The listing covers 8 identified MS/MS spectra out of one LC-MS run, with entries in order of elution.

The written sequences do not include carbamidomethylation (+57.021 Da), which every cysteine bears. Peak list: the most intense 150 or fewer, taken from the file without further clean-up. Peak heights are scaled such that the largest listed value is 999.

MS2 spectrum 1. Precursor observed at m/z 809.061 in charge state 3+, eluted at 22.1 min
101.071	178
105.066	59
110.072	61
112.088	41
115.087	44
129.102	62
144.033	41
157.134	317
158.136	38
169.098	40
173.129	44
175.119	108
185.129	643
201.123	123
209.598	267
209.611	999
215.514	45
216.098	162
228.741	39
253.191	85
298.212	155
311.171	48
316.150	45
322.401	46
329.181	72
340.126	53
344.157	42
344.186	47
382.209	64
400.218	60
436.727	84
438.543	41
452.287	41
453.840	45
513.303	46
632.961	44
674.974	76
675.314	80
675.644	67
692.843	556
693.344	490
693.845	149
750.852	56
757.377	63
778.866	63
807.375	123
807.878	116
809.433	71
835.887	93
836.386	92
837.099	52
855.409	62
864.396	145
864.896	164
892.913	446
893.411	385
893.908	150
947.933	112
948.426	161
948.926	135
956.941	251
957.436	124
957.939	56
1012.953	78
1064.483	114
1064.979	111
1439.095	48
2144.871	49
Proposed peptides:
- IALSQQGGGGGDGGGGGGAVGGAAGGGNRR (prob. 90%)
Modifications: none; Cleavages seen: 12 of 29; Residues the ladder does not order: I1-A2, S4-Q5, G11-D12, G13-V20, G21-A23, A24-R29
Peaks accounted for: [(175.119, "y1"), (344.186, "y7^2+"), (436.727, "y10^2+"), (692.843, "y18^2+"), (778.866, "y20^2+"), (807.375, "y21^2+"), (835.887, "y22^2+"), (864.396, "y23^2+"), (892.913, "y24^2+"), (956.941, "y25^2+"), (1064.483, "y27^2+"), (185.129, "b2"), (298.212, "b3"), (513.303, "b5"), (855.409, "y10-NH3"), (947.933, "y25-H2O^2+"), (948.426, "y25-NH3^2+"), (157.134, "a2"), (173.129, "int. LS-CO"), (201.123, "int. LS"), (216.098, "int. SQ"), (311.171, "int. LSQ-H2O"), (329.181, "int. LSQ"), (344.157, "int. SQQ"), (400.218, "int. ALSQ"), (101.071, "imm. Q"), (112.088, "imm. R-NH3"), (158.136, "a2 M+1"), (693.344, "y18^2+ M+1"), (693.845, "y18^2+ M+2"), (807.878, "y21^2+ M+1"), (836.386, "y22^2+ M+1"), (864.896, "y23^2+ M+1"), (893.411, "y24^2+ M+1"), (893.908, "y24^2+ M+2"), (948.926, "y25-NH3^2+ M+1"), (957.436, "y25^2+ M+1"), (957.939, "y25^2+ M+2"), (1064.979, "y27^2+ M+1")]

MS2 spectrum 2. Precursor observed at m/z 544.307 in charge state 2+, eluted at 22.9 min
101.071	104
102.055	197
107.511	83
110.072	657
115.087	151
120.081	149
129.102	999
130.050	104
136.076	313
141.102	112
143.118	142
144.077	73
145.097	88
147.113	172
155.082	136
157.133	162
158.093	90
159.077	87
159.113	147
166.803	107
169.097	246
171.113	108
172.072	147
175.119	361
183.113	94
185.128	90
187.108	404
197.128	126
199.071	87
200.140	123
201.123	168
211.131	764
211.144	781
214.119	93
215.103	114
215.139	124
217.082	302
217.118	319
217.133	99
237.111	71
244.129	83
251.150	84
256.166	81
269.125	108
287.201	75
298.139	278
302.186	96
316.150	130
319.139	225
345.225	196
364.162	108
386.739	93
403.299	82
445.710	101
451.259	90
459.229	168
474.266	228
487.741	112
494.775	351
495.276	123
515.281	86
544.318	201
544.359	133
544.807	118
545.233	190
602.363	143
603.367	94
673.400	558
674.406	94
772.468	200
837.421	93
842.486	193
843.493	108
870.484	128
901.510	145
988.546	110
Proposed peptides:
- VSEVAKELGR (prob. 99%)
Modifications: none; Cleavages seen: 8 of 9; Residues the ladder does not order: L8-G9
Peaks accounted for: [(175.119, "y1"), (345.225, "y3"), (474.266, "y4"), (602.363, "y5"), (673.400, "y6"), (772.468, "y7"), (386.739, "y7^2+"), (901.510, "y8"), (451.259, "y8^2+"), (988.546, "y9"), (494.775, "y9^2+"), (187.108, "b2"), (316.150, "b3"), (158.093, "y1-NH3"), (169.097, "b2-H2O"), (298.139, "b3-H2O"), (159.113, "a2"), (102.055, "imm. E"), (495.276, "y9^2+ M+1"), (603.367, "y5 M+1"), (674.406, "y6 M+1")]

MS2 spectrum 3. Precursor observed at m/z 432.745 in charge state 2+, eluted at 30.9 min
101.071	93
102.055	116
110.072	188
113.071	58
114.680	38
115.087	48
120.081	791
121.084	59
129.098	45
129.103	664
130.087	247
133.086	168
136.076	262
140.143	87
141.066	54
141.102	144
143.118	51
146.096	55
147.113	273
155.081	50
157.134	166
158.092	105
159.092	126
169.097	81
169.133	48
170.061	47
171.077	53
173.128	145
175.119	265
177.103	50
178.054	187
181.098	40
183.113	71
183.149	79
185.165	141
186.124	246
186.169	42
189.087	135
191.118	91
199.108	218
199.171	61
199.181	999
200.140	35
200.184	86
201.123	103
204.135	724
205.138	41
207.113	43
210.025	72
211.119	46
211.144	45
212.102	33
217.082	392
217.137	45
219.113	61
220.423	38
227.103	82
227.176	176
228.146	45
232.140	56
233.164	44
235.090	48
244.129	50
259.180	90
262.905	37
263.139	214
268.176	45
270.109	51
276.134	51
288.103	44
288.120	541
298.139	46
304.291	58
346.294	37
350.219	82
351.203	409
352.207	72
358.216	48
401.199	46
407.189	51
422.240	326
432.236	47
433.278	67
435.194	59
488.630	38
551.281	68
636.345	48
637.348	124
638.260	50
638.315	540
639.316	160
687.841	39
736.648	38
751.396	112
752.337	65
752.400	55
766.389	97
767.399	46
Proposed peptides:
- LLSEAFGK (prob. 99%)
Modifications: none; Cleavages seen: 7 of 7; Residues the ladder does not order: none
Peaks accounted for: [(147.113, "y1"), (204.135, "y2"), (351.203, "y3"), (422.240, "y4"), (551.281, "y5"), (638.315, "y6"), (751.396, "y7"), (227.176, "b2"), (129.103, "y1-H2O"), (130.087, "y1-NH3"), (186.124, "y2-H2O"), (199.181, "a2"), (270.109, "int. SEA-H2O"), (276.134, "int. AFG"), (288.120, "int. SEA"), (102.055, "imm. E"), (120.081, "imm. F"), (121.084, "imm. F M+1"), (200.184, "a2 M+1"), (205.138, "y2 M+1"), (352.207, "y3 M+1"), (639.316, "y6 M+1"), (752.400, "y7 M+1")]

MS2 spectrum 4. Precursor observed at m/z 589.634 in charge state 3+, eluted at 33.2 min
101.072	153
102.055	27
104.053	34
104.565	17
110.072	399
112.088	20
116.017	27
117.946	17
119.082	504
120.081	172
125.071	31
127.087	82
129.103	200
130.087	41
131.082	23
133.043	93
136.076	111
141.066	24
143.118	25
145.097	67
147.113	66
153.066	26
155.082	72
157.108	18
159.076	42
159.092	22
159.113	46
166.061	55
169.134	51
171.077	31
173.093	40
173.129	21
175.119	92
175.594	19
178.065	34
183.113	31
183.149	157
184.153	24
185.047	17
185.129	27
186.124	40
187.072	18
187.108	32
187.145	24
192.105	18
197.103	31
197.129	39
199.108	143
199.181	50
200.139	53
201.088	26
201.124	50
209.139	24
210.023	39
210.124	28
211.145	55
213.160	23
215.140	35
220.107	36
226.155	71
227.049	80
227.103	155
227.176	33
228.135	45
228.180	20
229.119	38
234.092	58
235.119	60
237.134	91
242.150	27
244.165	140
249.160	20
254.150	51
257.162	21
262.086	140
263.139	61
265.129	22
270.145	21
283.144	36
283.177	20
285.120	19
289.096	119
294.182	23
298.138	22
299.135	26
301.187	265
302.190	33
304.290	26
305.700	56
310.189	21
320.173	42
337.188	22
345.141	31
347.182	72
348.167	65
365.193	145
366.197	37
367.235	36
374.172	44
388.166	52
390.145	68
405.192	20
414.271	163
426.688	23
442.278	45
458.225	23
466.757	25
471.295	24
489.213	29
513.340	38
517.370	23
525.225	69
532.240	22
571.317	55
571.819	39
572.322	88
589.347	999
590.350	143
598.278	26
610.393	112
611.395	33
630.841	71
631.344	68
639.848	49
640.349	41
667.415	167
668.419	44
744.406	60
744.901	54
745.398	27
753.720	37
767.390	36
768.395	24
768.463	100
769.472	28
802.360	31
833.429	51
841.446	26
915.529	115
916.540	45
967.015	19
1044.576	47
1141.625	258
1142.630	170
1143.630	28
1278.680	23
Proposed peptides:
- TCQVHPEFTGPVLGPK (prob. 99%)
Modifications: only the fixed ones; Cleavages seen: 15 of 15; Residues the ladder does not order: none
Peaks accounted for: [(147.113, "y1"), (244.165, "y2"), (301.187, "y3"), (414.271, "y4"), (513.340, "y5"), (610.393, "y6"), (305.700, "y6^2+"), (667.415, "y7"), (768.463, "y8"), (915.529, "y9"), (1044.576, "y10"), (1141.625, "y11"), (571.317, "y11^2+"), (1278.680, "y12"), (639.848, "y12^2+"), (833.429, "y15^2+"), (262.086, "b2"), (390.145, "b3"), (489.213, "b4"), (426.688, "b7^2+"), (129.103, "y1-H2O"), (130.087, "y1-NH3"), (226.155, "y2-H2O"), (283.177, "y3-H2O"), (630.841, "y12-H2O^2+"), (744.406, "y14-H2O^2+"), (234.092, "a2"), (254.150, "int. GPV"), (365.193, "int. QVH"), (367.235, "int. GPVL"), (374.172, "int. PEF"), (388.166, "int. CQV"), (525.225, "int. CQVH"), (532.240, "int. PEFTG"), (101.072, "imm. Q"), (102.055, "imm. E"), (110.072, "imm. H"), (120.081, "imm. F"), (133.043, "imm. C(cam)"), (302.190, "y3 M+1"), (366.197, "int. QVH M+1"), (571.819, "y11^2+ M+1"), (611.395, "y6 M+1"), (631.344, "y12-H2O^2+ M+1"), (640.349, "y12^2+ M+1"), (668.419, "y7 M+1"), (744.901, "y14-H2O^2+ M+1"), (745.398, "y14-H2O^2+ M+2"), (769.472, "y8 M+1"), (916.540, "y9 M+1"), (1142.630, "y11 M+1"), (1143.630, "y11 M+2")]

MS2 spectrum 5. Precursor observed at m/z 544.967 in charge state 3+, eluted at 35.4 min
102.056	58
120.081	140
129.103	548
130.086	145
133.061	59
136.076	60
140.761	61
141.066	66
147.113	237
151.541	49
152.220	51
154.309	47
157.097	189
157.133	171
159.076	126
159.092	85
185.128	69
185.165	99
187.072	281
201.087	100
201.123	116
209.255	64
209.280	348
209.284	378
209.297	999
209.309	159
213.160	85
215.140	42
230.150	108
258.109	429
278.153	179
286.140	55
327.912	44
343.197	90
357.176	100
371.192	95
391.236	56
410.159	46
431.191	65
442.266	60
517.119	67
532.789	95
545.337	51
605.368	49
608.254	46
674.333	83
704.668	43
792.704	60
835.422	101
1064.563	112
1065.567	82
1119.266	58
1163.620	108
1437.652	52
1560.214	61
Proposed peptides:
- VGEAIVTKDDTLLMK (prob. 99%)
Modifications: none; Cleavages seen: 9 of 14; Residues the ladder does not order: V1-G2, I5-V6, T7-K8, T11-L12
Peaks accounted for: [(147.113, "y1"), (278.153, "y2"), (391.236, "y3"), (605.368, "y5"), (835.422, "y7"), (1064.563, "y9"), (532.789, "y9^2+"), (157.097, "b2"), (286.140, "b3"), (357.176, "b4"), (130.086, "y1-NH3"), (129.103, "a2"), (258.109, "int. GEA"), (371.192, "int. GEAI"), (102.056, "imm. E"), (1065.567, "y9 M+1")]

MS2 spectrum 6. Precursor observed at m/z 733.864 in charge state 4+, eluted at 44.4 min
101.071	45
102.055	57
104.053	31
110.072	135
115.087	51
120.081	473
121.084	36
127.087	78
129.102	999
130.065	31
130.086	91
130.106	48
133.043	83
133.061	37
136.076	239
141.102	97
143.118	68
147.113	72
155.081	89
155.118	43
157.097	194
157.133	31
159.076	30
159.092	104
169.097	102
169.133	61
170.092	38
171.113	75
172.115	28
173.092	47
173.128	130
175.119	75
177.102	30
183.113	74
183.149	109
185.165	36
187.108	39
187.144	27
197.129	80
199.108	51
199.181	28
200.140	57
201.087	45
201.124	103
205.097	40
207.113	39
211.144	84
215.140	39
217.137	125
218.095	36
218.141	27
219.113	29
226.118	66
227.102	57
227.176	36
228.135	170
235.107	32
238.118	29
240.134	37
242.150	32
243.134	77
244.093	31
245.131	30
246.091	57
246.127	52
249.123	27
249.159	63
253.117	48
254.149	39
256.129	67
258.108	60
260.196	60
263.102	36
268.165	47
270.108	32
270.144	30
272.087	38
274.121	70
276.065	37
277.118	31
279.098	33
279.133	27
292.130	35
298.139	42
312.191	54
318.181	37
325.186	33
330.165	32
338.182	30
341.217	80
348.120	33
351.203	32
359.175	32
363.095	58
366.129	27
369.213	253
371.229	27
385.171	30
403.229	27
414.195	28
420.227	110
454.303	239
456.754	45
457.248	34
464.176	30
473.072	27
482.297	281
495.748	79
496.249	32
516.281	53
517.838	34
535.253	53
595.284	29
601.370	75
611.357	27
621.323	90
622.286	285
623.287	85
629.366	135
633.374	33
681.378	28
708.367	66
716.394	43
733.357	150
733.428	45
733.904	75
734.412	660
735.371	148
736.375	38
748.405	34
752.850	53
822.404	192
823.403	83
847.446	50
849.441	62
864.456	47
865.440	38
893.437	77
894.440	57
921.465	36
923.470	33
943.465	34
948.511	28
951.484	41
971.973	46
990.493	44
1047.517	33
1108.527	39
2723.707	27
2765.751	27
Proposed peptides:
- GVAADLSHISTKAEVSGFDGPASLSDCLK (prob. 90%)
Modifications: only the fixed ones; Cleavages seen: 14 of 28; Residues the ladder does not order: G1-V2, A4-D5, L6-I9, T11-D19, S23-L24
Peaks accounted for: [(147.113, "y1"), (260.196, "y2"), (420.227, "y3"), (535.253, "y4"), (622.286, "y5"), (822.404, "y7"), (893.437, "y8"), (990.493, "y9"), (495.748, "y9^2+"), (1047.517, "y10"), (157.097, "b2"), (228.135, "b3"), (414.195, "b5"), (864.456, "b9"), (951.484, "b10"), (943.465, "b19^2+"), (971.973, "b20^2+"), (130.086, "y1-NH3"), (129.102, "a2"), (200.140, "a3"), (226.118, "int. GPA"), (238.118, "int. PAS-H2O"), (242.150, "int. VAA"), (256.129, "int. PAS"), (258.108, "int. AAD"), (270.108, "int. DGP"), (292.130, "int. SGF"), (338.182, "int. LSH"), (363.095, "int. SDC"), (369.213, "int. PASL"), (102.055, "imm. E"), (110.072, "imm. H"), (120.081, "imm. F"), (133.043, "imm. C(cam)"), (121.084, "imm. F M+1"), (130.106, "a2 M+1"), (496.249, "y9^2+ M+1"), (623.287, "y5 M+1"), (823.403, "y7 M+1"), (894.440, "y8 M+1")]

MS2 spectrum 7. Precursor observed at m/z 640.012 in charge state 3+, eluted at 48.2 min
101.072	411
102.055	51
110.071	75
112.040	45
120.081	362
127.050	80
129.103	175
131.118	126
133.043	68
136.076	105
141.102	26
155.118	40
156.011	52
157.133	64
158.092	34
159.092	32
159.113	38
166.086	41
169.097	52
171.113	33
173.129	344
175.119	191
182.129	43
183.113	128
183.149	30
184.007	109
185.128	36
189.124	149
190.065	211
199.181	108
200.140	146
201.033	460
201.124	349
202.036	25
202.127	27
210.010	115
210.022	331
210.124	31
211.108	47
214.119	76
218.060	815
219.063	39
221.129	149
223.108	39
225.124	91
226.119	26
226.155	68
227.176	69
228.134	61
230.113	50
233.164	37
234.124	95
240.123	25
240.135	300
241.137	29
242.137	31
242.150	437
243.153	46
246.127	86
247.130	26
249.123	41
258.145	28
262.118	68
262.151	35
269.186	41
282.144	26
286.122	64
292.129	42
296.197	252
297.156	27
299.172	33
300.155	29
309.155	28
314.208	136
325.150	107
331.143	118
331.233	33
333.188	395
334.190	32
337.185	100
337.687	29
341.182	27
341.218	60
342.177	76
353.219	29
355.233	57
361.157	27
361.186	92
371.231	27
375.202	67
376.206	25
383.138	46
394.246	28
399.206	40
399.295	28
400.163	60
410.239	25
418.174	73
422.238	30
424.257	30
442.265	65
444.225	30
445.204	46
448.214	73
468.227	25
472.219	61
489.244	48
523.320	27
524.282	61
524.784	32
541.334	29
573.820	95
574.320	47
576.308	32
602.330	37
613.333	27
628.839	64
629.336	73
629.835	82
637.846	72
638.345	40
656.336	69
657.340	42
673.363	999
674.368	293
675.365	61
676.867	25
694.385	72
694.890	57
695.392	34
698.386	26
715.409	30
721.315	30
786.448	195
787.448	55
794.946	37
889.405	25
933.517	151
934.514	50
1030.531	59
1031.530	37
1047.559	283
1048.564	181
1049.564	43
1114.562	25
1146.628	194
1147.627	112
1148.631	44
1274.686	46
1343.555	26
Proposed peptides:
- GCLSLLQVNFIPKDASR (prob. 99%)
Modifications: only the fixed ones; Cleavages seen: 15 of 16; Residues the ladder does not order: G1-C2
Peaks accounted for: [(175.119, "y1"), (262.151, "y2"), (333.188, "y3"), (448.214, "y4"), (576.308, "y5"), (673.363, "y6"), (337.185, "y6^2+"), (786.448, "y7"), (933.517, "y8"), (1047.559, "y9"), (524.282, "y9^2+"), (1146.628, "y10"), (573.820, "y10^2+"), (1274.686, "y11"), (637.846, "y11^2+"), (694.385, "y12^2+"), (218.060, "b2"), (331.143, "b3"), (418.174, "b4"), (158.092, "y1-NH3"), (656.336, "y6-NH3"), (1030.531, "y9-NH3"), (628.839, "y11-H2O^2+"), (629.336, "y11-NH3^2+"), (400.163, "b4-H2O"), (1114.562, "b10-H2O"), (190.065, "a2"), (173.129, "int. LS-CO"), (183.113, "int. LS-H2O"), (199.181, "int. LL-CO"), (200.140, "int. QV-CO"), (201.124, "int. LS"), (214.119, "int. VN"), (226.155, "int. PK"), (227.176, "int. LL"), (228.134, "int. QV"), (234.124, "int. NF-CO"), (242.150, "int. LQ"), (262.118, "int. NF"), (296.197, "int. LSL-H2O"), (314.208, "int. LSL"), (341.182, "int. PKD"), (341.218, "int. LQV"), (342.177, "int. QVN"), (355.233, "int. LLQ"), (361.186, "int. VNF"), (375.202, "int. NFI"), (442.265, "int. SLLQ"), (489.244, "int. QVNF"), (101.072, "imm. Q"), (120.081, "imm. F"), (133.043, "imm. C(cam)"), (202.127, "int. LS M+1"), (219.063, "b2 M+1"), (243.153, "int. LQ M+1"), (334.190, "y3 M+1"), (337.687, "y6^2+ M+1"), (376.206, "int. NFI M+1"), (524.784, "y9^2+ M+1"), (574.320, "y10^2+ M+1"), (629.835, "y11-NH3^2+ M+1"), (638.345, "y11^2+ M+1"), (657.340, "y6-NH3 M+1"), (674.368, "y6 M+1"), (675.365, "y6 M+2"), (694.890, "y12^2+ M+1"), (695.392, "y12^2+ M+2"), (787.448, "y7 M+1"), (934.514, "y8 M+1"), (1031.530, "y9-NH3 M+1"), (1048.564, "y9 M+1"), (1049.564, "y9 M+2"), (1147.627, "y10 M+1"), (1148.631, "y10 M+2")]

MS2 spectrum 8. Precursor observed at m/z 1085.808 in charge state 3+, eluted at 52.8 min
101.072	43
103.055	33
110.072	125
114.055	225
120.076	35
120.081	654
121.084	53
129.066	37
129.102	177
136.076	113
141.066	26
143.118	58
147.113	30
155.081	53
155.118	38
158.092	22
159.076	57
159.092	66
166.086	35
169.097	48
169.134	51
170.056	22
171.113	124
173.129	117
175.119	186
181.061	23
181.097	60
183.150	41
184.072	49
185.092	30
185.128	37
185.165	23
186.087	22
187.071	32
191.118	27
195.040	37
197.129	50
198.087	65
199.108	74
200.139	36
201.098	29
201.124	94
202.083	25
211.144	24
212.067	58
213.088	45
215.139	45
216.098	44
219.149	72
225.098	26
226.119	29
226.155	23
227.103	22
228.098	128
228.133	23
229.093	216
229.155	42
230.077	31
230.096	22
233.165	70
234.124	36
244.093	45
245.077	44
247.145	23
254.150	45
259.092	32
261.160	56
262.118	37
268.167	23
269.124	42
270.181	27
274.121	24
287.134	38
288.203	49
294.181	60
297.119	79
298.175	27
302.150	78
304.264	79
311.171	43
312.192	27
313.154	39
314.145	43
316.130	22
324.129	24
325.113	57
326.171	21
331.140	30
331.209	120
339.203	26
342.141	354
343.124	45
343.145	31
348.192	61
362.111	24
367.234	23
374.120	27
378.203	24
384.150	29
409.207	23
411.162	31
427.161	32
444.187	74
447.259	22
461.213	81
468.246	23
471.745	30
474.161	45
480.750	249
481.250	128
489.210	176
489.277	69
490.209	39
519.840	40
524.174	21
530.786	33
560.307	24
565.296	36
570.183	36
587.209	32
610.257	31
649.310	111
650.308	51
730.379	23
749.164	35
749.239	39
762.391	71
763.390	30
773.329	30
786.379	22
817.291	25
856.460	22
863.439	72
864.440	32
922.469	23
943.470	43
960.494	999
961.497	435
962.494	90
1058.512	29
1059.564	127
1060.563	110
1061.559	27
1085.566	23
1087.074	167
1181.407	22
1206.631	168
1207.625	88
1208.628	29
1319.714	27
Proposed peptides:
- (+42.01)-ANNFDDDNEYHSADAGASLFVPTICSNLR (prob. 90%)
Modifications: acetylation on the N-terminus; Cleavages seen: 14 of 28; Residues the ladder does not order: D5-S18, S26-N27
Peaks accounted for: [(175.119, "y1"), (288.203, "y2"), (489.277, "y4"), (649.310, "y5"), (762.391, "y6"), (863.439, "y7"), (960.494, "y8"), (480.750, "y8^2+"), (1059.564, "y9"), (1206.631, "y10"), (1319.714, "y11"), (114.055, "b1"), (228.098, "b2"), (342.141, "b3"), (489.210, "b4"), (158.092, "y1-NH3"), (943.470, "y8-NH3"), (471.745, "y8-H2O^2+"), (324.129, "b3-H2O"), (325.113, "b3-NH3"), (587.209, "b5-NH3"), (817.291, "b14-NH3^2+"), (314.145, "a3"), (461.213, "a4"), (101.072, "int. AG-CO"), (129.066, "int. AG"), (141.066, "int. SA-H2O"), (159.076, "int. SA"), (169.134, "int. VP-CO"), (171.113, "int. PT-CO"), (173.129, "int. SL-CO"), (181.097, "int. PT-H2O"), (184.072, "int. SN-H2O"), (187.071, "int. AD"), (197.129, "int. VP"), (198.087, "int. GAS-H2O"), (199.108, "int. PT"), (200.139, "int. NL-CO"), (201.098, "int. NN-CO"), (201.124, "int. SL"), (202.083, "int. SN"), (215.139, "int. TI"), (216.098, "int. GAS"), (219.149, "int. FV-CO"), (225.098, "int. HS"), (228.133, "int. NL"), (229.093, "int. NN"), (230.077, "int. DN"), (233.165, "int. LF-CO"), (234.124, "int. NF-CO"), (244.093, "int. NE"), (247.145, "int. FV"), (261.160, "int. LF"), (262.118, "int. NF"), (274.121, "int. IC"), (287.134, "int. AGAS"), (294.181, "int. PTI-H2O"), (298.175, "int. VPT"), (312.192, "int. PTI"), (348.192, "int. SLF"), (362.111, "int. CSN"), (411.162, "int. HSAD"), (447.259, "int. SLFV"), (110.072, "imm. H"), (120.081, "imm. F"), (136.076, "imm. Y"), (121.084, "imm. F M+1"), (230.096, "int. NN M+1"), (343.145, "b3 M+1"), (481.250, "y8^2+ M+1"), (490.209, "b4 M+1"), (650.308, "y5 M+1"), (763.390, "y6 M+1"), (864.440, "y7 M+1"), (961.497, "y8 M+1"), (962.494, "y8 M+2"), (1060.563, "y9 M+1"), (1061.559, "y9 M+2"), (1207.625, "y10 M+1"), (1208.628, "y10 M+2")]

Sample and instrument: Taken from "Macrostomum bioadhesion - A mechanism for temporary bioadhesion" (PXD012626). Derived from Macrostomum lignano. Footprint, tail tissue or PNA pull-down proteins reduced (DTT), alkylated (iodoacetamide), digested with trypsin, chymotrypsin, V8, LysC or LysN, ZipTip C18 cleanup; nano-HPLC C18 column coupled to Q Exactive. Sample conditions: strain: DV1. The enzyme used for digestion was trypsin. Tandem mass spectra were obtained on Q Exactive by means of HCD fragmentation.